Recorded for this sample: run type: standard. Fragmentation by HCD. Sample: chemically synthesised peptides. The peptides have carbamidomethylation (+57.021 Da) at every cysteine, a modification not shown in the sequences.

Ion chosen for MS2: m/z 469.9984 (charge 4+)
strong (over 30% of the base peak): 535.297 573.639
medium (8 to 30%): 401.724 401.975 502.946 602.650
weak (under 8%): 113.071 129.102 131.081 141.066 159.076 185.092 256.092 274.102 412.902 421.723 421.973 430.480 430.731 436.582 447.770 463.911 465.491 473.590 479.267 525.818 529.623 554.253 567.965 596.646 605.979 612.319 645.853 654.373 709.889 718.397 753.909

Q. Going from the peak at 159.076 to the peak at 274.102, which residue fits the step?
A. gap=115.026; residue=aspartate (D); residue mass=115.027

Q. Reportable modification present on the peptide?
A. Nope.

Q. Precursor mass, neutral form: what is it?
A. Taking the proton mass 1.00728 off the m/z and then multiplying by 4 gives 1875.964 Da.

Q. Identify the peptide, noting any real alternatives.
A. ASDPAQAADRPAPARVQR
Probability: 99%
Runners-up: nothing close

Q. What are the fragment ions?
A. 131.081 is a(2), 141.066 is b(2)-H2O, 159.076 is b(2), 256.092 is b(3)-H2O, 274.102 is b(3), 401.724 is y(15) 4+, 401.975 is y(15) 4+ 13C, 412.902 is y(11) 3+, 430.480 is y(16) 4+, 430.731 is y(16) 4+ 13C, 436.582 is y(12) 3+, 447.770 is y(8) 2+, 465.491 is p-H2O 4+, 479.267 is y(13) 3+, 502.946 is y(14) 3+, 525.818 is y(9) 2+, 535.297 is y(15) 3+, 554.253 is int(PAQAAD), 573.639 is y(16) 3+, 602.650 is y(17) 3+, 645.853 is y(12)-NH3 2+, 654.373 is y(12) 2+, 709.889 is y(13)-NH3 2+, 718.397 is y(13) 2+, 753.909 is y(14) 2+